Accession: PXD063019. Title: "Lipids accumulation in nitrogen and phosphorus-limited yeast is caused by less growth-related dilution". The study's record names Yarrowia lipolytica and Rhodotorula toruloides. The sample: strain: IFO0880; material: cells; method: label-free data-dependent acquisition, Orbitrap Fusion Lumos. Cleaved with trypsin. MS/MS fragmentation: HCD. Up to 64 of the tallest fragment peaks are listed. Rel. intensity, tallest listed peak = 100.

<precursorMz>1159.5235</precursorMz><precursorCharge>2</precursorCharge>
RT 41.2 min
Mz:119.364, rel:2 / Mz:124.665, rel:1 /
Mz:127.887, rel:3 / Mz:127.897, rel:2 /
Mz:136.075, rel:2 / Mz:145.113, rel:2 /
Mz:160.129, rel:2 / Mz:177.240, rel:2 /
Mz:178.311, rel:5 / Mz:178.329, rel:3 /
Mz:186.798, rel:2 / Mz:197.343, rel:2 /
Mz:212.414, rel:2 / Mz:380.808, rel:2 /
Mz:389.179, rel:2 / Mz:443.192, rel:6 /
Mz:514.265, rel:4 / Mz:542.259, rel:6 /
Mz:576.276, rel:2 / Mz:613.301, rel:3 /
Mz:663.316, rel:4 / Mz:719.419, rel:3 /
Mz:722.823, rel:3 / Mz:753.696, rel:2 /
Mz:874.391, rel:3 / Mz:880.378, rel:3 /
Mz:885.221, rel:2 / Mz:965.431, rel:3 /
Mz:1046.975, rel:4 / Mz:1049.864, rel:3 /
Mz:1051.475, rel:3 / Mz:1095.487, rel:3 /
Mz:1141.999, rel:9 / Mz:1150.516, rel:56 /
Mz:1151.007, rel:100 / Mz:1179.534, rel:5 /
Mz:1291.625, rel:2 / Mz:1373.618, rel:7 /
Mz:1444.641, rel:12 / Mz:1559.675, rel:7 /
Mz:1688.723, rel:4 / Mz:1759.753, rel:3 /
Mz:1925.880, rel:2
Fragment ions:
| m/z | ion |
|---|---|
| 576.276 | y5 |
| 663.316 | y6 |
| 1051.475 | y10 |
| 1179.534 | y11 |
| 1373.618 | y13 |
| 1444.641 | y14 |
| 722.823 | y14++ |
| 1559.675 | y15 |
| 1688.723 | y16 |
| 1759.753 | y17 |
| 880.378 | y17++ |
| 965.431 | y19++ |
| 1046.975 | y20++ |
| 1095.487 | y21++ |
| 389.179 | b3 |
| 874.391 | b8 |
| 443.192 | b4-NH3 |
| 542.259 | b5-NH3 |
| 613.301 | b6-NH3 |
| 1150.516 | prec-H2O++ |
| 1151.007 | prec-NH3++ |
| 136.075 | immonium Y |
Ranked matches:
1) QPYAVAEN(+0.98)AGHQTSAESWGTGR (confidence 99%)
PTMs: deamidation on N8
Elemental formula: C98H144N30O36
Error: -1.5 ppm
Bond coverage: 12 of 21
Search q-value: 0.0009
Order taken from the database: A4-V5, G10-H11, T13-E16, W18-R22